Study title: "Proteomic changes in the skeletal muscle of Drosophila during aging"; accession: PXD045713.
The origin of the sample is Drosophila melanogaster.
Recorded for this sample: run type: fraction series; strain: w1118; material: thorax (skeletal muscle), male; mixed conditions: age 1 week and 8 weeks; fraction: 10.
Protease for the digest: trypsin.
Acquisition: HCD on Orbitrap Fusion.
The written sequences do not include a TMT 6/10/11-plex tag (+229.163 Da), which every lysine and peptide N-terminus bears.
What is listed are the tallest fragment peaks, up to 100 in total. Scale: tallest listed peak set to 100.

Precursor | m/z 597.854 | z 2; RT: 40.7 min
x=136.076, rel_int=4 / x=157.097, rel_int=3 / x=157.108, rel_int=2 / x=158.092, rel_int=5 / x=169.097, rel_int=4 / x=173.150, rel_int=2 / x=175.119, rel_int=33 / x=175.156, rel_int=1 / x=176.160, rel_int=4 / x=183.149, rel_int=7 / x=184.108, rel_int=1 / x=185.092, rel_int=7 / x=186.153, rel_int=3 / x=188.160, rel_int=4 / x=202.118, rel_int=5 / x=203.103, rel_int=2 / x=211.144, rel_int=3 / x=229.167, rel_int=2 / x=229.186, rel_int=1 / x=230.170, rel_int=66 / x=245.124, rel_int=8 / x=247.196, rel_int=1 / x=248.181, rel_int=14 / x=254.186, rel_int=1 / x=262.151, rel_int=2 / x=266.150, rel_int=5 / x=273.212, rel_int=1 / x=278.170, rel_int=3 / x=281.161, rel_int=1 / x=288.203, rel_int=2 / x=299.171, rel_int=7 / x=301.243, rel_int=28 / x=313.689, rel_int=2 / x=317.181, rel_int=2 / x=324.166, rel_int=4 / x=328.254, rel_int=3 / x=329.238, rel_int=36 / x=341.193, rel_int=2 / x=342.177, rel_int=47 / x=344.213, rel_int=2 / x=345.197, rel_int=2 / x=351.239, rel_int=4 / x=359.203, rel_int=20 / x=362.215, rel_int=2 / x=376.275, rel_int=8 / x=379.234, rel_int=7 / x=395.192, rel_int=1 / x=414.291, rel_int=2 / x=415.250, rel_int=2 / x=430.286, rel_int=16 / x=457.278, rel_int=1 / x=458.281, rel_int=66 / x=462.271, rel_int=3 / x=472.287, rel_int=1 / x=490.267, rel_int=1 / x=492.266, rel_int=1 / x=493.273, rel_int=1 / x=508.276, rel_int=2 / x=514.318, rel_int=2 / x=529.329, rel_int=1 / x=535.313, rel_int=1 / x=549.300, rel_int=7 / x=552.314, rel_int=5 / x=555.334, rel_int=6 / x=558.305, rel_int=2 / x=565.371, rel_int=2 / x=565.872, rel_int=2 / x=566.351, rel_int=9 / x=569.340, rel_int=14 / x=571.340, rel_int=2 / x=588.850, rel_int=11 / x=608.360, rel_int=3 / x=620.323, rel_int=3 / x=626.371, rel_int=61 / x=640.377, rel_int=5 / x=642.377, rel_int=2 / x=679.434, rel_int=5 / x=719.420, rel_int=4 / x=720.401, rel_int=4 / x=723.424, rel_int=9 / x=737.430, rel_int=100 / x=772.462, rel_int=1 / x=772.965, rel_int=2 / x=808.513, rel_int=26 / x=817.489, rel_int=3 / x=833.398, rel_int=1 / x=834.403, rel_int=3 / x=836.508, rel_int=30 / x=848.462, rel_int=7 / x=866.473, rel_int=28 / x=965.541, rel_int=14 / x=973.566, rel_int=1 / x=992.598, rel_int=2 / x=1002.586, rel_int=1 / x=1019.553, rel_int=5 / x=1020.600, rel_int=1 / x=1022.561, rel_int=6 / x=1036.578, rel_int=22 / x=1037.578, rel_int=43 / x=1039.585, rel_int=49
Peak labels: y7 (737.430); cleaved tag (230.170); b2 (458.281); b4 (626.371); y3-NH3 (342.177); b1 (329.238); y1 (175.119); b6 (836.508); y8 (866.473); a1 (301.243); a6 (808.513); y3 (359.203); a2 (430.286); y5 (569.340); precursor-H2O++ (588.850); b5 (723.424); y2-NH3 (245.124); PAPI internal (379.234); PI-CO internal (183.149); PS internal (185.092); y8-H2O (848.462); b3 (555.334); y1-NH3 (158.092); PAP internal (266.150); y6 (640.377); y5-NH3 (552.314); y7-NH3 (720.401); PA internal (169.097); y7-H2O (719.420); PI internal (211.144); b4-H2O (608.360); PS-CO internal (157.097); a8 (992.598); y3-H2O (341.193); y2 (262.151); y1-H2O (157.108); b8 (1020.600); EPAP internal (395.192); b8-H2O (1002.586); y4 (472.287)
Proposed peptide: VEPAPIPSR [secure]
Modifications: only the fixed ones | Calculated monoisotopic mass: 1193.6971 Da | Share of listed intensity explained: 70% | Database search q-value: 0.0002 | Protein match: Open rectifier potassium channel protein 1 (Ork1, Q94526) | Location: 341-349 | Species: Drosophila melanogaster | Precursor neutral mass: 1193.693 Da | Residues the ladder does not order: none